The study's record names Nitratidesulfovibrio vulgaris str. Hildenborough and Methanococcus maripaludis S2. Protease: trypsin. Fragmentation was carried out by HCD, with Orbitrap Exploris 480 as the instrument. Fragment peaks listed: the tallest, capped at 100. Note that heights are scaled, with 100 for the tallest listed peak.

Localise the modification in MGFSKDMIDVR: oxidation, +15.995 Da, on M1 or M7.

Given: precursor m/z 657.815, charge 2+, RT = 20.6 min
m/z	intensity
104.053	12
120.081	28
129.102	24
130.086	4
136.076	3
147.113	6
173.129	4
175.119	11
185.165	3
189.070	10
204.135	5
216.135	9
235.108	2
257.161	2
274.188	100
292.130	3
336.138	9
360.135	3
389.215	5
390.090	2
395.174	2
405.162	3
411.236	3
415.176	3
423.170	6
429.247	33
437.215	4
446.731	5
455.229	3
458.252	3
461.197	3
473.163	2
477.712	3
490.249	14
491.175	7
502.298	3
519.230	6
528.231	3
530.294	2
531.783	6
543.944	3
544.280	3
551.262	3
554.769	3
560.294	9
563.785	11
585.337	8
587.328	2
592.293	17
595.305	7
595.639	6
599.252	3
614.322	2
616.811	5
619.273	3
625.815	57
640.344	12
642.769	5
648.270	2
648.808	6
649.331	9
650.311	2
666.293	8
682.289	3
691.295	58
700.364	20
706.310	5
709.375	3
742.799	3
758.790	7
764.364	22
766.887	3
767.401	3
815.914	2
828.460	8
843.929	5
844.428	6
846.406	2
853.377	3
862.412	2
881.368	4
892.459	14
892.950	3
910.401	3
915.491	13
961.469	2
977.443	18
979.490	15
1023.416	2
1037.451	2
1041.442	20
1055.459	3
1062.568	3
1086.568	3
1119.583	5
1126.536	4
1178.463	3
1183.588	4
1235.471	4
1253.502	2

M7 fits y10^2 at 592.293, y6 at 764.364 and y8 at 979.490; the alternative, M1, fails to. The location is M7: MGFSKDM[+15.9949]IDVR.

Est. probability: 99%
Fragment assignments: 175.12 is y1 +R | 274.19 is y2 +V | 389.22 is y3 +D | 502.30 is y4 +I | 649.33 is y5 +M[+15.9949] | 764.36 is y6 +D | 892.46 is y7 +K | 446.73 is y7^2 | 979.49 is y8 +S | 490.25 is y8^2 | 563.79 is y9^2 +F | 1183.59 is y10 +G | 592.29 is y10^2 | 189.07 is b2 +MG | 336.14 is b3 +F | 423.17 is b4 +S | 551.26 is b5 +K | 666.29 is b6 +D | 1041.44 is b9 +M[+15.9949]ID | 257.16 is y2-NH3 | 585.34 is y5-CH4SO | 700.36 is y6-CH4SO | 828.46 is y7-CH4SO | 915.49 is y8-CH4SO | 458.25 is y8-CH4SO^2 | 531.78 is y9-CH4SO^2 | 1119.58 is y10-CH4SO | 560.29 is y10-CH4SO^2 | 405.16 is b4-H2O | 862.41 is b8-CH4SO | 977.44 is b9-CH4SO | 395.17 is a4 | 625.82 is precursor-CH4SO^2 | 648.81 is precursor-H2O^2 | 216.14 is internal SK | 235.11 is internal FS | 292.13 is internal GFS | 104.05 is imm M | 120.08 is imm F